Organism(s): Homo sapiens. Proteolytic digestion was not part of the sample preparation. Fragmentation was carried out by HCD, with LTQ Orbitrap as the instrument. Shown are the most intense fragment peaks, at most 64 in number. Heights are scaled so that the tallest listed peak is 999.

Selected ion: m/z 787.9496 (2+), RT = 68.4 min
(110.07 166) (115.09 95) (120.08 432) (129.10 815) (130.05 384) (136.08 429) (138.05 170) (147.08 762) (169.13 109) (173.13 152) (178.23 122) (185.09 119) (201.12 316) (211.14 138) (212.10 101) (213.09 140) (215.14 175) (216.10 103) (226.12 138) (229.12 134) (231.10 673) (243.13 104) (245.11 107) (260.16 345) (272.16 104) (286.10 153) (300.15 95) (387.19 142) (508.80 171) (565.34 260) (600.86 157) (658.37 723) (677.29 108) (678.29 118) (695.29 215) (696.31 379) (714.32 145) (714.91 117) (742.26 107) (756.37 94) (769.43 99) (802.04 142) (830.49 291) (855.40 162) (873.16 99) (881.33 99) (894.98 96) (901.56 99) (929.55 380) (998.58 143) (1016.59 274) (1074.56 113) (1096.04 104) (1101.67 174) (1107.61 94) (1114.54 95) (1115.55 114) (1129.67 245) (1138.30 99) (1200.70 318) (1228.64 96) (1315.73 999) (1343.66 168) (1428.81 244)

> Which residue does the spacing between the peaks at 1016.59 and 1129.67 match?
Gap 113.08: leucine or isoleucine (L/I), residue mass 113.08.

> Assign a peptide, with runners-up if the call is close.
LKGRVFEVSLADLQ
ID confidence: 0.98

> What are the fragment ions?
147.08 y1 +Q, 260.16 y2 +L, 830.49 b7, 929.55 b8 +V, 1016.59 b9 +S, 508.80 b9++, 1129.67 b10 +L, 565.34 b10++, 1200.70 b11 +A, 600.86 b11++, 1315.73 b12 +D, 658.37 b12++, 1428.81 b13 +L, 714.91 b13++, 130.05 y1-NH3, 243.13 y2-NH3, 998.58 b9-H2O, 901.56 a8, 1101.67 a10, 173.13 int SL-CO, 201.12 int SL, 229.12 int EV, 272.16 int SLA, 300.15 int LAD, 387.19 int SLAD, 120.08 immonium F

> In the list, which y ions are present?
y1 and y2.

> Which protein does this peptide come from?
Small ribosomal subunit protein eS1 (RPS3A, P61247), residues 62 to 75.

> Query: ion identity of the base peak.
The ion b12 gives the peak at m/z 1315.73; it corresponds to the first 12 residues (LKGRVFEVSLAD), charge 1+.